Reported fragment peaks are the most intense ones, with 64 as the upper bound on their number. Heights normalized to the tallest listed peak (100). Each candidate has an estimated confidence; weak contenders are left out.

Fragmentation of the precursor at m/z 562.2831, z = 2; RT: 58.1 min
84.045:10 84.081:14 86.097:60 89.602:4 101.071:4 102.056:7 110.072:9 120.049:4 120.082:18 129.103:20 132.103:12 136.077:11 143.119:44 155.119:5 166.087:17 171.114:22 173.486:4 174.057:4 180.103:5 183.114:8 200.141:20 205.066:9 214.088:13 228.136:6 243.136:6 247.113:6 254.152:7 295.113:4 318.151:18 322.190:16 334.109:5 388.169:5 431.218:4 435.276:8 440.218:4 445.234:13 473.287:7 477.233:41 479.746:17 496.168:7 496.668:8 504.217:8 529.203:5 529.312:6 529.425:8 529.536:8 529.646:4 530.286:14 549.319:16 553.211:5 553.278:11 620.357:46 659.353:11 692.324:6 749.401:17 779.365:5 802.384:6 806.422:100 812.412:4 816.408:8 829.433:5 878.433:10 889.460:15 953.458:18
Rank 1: GLM(ox)GEANIRF
P(correct): 99%
Modifications: oxidation on M3; Elemental formula: C48H78N14O15S; Calculated mass: 1122.5492 Da; Intensity explained: 70%; Backbone bonds with an ion: 8 of 9; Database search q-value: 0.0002; Source protein: General transcription factor 3C polypeptide 3 (GTF3C3, Q9Y5Q9); Organism: Homo sapiens; Observed mass: 1122.552 Da
Explained peaks: {"806.422": "y7", "86.097": "L/I immonium", "620.357": "y5", "143.119": "a2", "477.233": "y8^2", "171.114": "b2", "200.141": "int(NI-CO)", "120.082": "F immonium", "318.151": "b3", "953.458": "y8", "479.746": "b9^2", "166.087": "y1", "749.401": "y6", "322.190": "y2", "549.319": "y4", "889.460": "y8-CH4SO", "530.286": "precursor-CH4SO^2", "445.234": "y8-CH4SO^2", "553.278": "precursor-H2O^2", "84.045": "E-H2O immonium", "205.066": "int(M(ox)G)", "435.276": "y3", "504.217": "b5", "254.152": "b3-CH4SO", "102.056": "E immonium", "228.136": "int(NI)", "802.384": "b8", "334.109": "int(M(ox)GE)", "440.218": "b5-CH4SO"}

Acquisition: Sampled organism(s): Homo sapiens. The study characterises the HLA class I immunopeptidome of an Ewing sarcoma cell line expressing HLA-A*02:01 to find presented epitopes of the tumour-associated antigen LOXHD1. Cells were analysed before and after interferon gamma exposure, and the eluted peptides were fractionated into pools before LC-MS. Sample preparation did not include digestion with a protease. Tandem mass spectra were obtained on Orbitrap Fusion by means of HCD fragmentation.